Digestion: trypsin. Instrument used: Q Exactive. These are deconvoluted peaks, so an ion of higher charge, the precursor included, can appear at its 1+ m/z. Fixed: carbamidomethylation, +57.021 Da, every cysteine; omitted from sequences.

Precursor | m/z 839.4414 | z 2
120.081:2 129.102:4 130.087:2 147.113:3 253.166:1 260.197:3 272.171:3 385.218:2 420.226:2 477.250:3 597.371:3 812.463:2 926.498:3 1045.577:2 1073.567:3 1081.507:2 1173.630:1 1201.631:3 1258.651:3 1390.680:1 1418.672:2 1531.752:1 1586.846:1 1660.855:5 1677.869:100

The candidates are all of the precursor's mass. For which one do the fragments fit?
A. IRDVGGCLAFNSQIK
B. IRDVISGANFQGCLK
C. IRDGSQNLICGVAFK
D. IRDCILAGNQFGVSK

IRDVISGANFQGCLK, candidate B.

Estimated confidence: 99%
Annotated peaks:
prec 1677.869
y1-H2O 129.102
y1 147.113
y4 477.250
b10 1073.567
b5 597.371
b11 1201.631
b12 1258.651
b9 926.498
y2 260.197
y10 1081.507
y1-NH3 130.087
b13 1418.672
imm. F 120.081
a10 1045.577
b8 812.463
y3 420.226
b3 385.218
b2-NH3 253.166
y13-H2O 1390.680
a11 1173.630
b14 1531.752